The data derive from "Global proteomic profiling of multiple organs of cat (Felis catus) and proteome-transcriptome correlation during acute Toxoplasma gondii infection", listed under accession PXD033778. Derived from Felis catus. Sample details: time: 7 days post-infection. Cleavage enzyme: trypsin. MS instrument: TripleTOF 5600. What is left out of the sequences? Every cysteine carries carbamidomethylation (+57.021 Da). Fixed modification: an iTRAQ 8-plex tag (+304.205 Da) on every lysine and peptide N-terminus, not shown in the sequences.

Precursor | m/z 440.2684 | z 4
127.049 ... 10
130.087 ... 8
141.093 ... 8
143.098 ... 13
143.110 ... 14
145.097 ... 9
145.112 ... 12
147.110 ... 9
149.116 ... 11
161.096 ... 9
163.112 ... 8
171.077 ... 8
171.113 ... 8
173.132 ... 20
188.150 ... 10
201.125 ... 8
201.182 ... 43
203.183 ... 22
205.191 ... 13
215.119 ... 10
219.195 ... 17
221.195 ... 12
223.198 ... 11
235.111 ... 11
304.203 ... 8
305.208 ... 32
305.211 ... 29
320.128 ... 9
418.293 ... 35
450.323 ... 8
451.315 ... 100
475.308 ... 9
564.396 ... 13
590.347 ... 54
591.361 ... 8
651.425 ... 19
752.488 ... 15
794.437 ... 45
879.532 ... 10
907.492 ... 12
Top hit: IGDFGLVTSLK [0.99]
Modifications: only the fixed ones; Molecular formula: C67[13C]14H136N18[15N]2O22; Monoisotopic mass: 1757.0548 Da; Error: -5.9 ppm; Organism: Felis catus; Precursor neutral mass: 1757.044 Da; Order not fixed by the main ion series: F4-G5, L6-V7
Assignments: 305.211 [tag ion], 418.293 [b1], 451.315 [y1], 475.308 [b2], 564.396 [y2], 590.347 [b3], 651.425 [y3], 752.488 [y4], 794.437 [b5], 879.532 [precursor^2]